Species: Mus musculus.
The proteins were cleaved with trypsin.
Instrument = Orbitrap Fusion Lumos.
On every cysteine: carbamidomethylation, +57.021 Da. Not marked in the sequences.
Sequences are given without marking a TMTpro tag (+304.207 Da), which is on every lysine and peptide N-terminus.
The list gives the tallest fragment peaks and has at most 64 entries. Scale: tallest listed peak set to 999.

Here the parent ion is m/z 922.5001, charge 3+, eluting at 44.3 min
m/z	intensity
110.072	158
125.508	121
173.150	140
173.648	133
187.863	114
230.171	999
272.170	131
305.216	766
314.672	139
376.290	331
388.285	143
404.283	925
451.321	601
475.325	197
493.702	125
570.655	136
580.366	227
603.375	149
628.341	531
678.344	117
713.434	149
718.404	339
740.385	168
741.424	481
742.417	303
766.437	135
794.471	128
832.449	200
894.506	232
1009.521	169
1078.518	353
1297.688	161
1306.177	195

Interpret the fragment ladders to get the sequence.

The precursor at m/z 922.5001 with charge 3+ has a neutral mass of 2764.478 Da.

We read the y series from the C-terminus, starting from water plus a proton (19.018):
y1 451.321: +432.303 = K(+304.21)
y2 580.366: +129.045 = E
y3 766.437: +186.071 = W
y4 894.506: +128.069 = Q
y5 1009.521: +115.015 = D
Final y -> MH+: 1755.96 = a gap of unknown composition

The b ions, taken from the N-terminus, build up from a proton (1.007):
b1 404.283: +403.276 = V with the terminal +304.21
b2 475.325: +71.042 = A
b3 603.375: +128.050 = Q
b4 718.404: +115.029 = D
b5 832.449: +114.045 = N
b7 1078.518: +246.069 = a gap consistent with D + M

Across the two ladders, b 1078.518 to the complement of y 1009.521: 678.45 = a gap of unknown composition

Together the steps give VAQDN[246.069][678.45]DQWEK, with each open stretch written as its mass.

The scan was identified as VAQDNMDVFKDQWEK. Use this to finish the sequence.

246.069 Da is MD, whose residues add up to 246.067.
678.45 Da is VFK(+304.21), whose residues add up to 678.439.
The whole peptide comes to 2764.468 Da, against 2764.478 measured.

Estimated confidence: 0.99
Fragment annotation:
* 305.216 = intact tag
* 376.290 = a1
* 404.283 = b1
* 451.321 = y1
* 475.325 = b2
* 580.366 = y2
* 603.375 = b3
* 718.404 = b4
* 766.437 = y3
* 794.471 = DVFK internal
* 832.449 = b5
* 894.506 = y4
* 1009.521 = y5
* 1078.518 = b7